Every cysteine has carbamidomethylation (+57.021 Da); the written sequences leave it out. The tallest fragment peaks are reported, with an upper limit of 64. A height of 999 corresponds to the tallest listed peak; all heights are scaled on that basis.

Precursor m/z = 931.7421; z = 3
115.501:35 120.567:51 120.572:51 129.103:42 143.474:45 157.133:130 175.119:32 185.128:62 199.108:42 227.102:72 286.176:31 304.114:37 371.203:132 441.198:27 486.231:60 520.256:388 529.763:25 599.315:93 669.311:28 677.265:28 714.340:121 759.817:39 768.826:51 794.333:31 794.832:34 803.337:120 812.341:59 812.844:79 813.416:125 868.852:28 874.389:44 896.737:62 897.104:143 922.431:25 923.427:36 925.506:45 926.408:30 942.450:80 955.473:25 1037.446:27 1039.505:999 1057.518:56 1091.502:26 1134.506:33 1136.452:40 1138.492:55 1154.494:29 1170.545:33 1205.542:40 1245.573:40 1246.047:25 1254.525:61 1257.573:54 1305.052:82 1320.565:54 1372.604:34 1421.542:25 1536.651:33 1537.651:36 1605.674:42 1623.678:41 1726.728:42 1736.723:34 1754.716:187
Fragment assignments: {"1039.51": "y9", "520.26": "y9^2", "1754.72": "b16", "371.20": "y3", "157.13": "a2", "813.42": "y7", "714.34": "y6", "803.34": "b15-H2O^2", "599.32": "y5", "1305.05": "y23^2", "942.45": "y8", "812.84": "b15^2 iso1", "227.10": "internal PE", "185.13": "b2", "1254.53": "y22^2", "486.23": "y4", "812.34": "b15^2", "1257.57": "y11", "1320.57": "b12", "768.83": "b14^2", "874.39": "b8", "199.11": "internal PE-CO", "1605.67": "b15-H2O", "1726.73": "a16", "1623.68": "b15", "1205.54": "b11", "759.82": "b14-H2O^2", "304.11": "internal TSD", "1537.65": "b14 iso1", "1372.60": "y12", "1134.51": "b10", "1170.55": "y10", "1536.65": "b14", "175.12": "y1", "286.18": "b3", "1154.49": "b21^2", "669.31": "internal PEVDLD", "868.85": "b16-H2O^2", "441.20": "internal PEVD"}
Plausible peptides:
1. ALTSDDDRPYADTDSMPEVDLDVD[Dehydrated]R (confidence 0.85)
Molecular formula: C115H177N31O48S
Calculated mass: 2792.2083 Da
Mass error: -1.4 ppm
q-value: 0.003
Protein: Chromosome condensation protein dpy-27 (dpy-27, P48996)
Location: 8-32
Observed mass: 2792.204 Da
Residues the ladder does not order: A1-L2, S4-R8, P9-Y10, V23-D24

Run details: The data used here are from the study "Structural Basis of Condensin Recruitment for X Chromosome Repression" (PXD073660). The sample was sourced from Caenorhabditis elegans. Sample conditions: treatment: BS3 cross-linking; dose: 0.5 mM BS3; extract: in-gel trypsin digest of cross-linked bands. Protease for the digest: trypsin. The mass spectrometer was Orbitrap Ascend.